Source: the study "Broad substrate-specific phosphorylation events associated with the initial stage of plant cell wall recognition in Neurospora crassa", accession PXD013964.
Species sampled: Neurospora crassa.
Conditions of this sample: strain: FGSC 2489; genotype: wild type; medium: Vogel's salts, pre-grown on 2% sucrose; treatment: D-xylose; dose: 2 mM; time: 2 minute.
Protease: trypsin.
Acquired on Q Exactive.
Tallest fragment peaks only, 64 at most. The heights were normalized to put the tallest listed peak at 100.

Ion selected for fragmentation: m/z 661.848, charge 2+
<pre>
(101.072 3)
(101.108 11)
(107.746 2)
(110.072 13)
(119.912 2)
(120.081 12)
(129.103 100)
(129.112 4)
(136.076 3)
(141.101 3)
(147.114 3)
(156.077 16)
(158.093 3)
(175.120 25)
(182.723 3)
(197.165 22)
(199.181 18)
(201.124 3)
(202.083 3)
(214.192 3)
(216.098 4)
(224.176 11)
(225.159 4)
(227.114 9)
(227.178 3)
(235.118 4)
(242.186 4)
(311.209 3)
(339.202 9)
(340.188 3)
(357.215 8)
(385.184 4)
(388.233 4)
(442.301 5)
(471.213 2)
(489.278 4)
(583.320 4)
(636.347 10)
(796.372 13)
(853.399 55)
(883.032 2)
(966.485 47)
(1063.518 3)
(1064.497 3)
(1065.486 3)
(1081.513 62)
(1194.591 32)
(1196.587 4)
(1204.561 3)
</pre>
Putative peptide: KLDLGC[Carbamidomethyl]FTNVR 0.99
Modified residues: carbamidomethylation on C6; Formula: C57H95N17O17S; Monoisotopic mass: 1321.6813 Da; Share of listed intensity explained: 57%; Bond coverage: 9 of 10; Source protein: Small ribosomal subunit protein uS14m (mrp2, Q7SF85); Precursor neutral mass: 1321.681 Da; Order taken from the database: N9-V10
What each peak is: a1 = 101.11, immonium F = 120.08, immonium R = 129.11, y1-NH3 = 158.09, y1 = 175.12, a2 = 214.19, internal TN = 216.10, b2-H2O = 224.18, b2-NH3 = 225.16, b2 = 242.19, b3-H2O = 339.20, b3-NH3 = 340.19, b3 = 357.22, y3 = 388.23, y4 = 489.28, y5 = 636.35, y6 = 796.37, y7 = 853.40, y8 = 966.49, y9-NH3 = 1064.50, y9 = 1081.51, y10 = 1194.59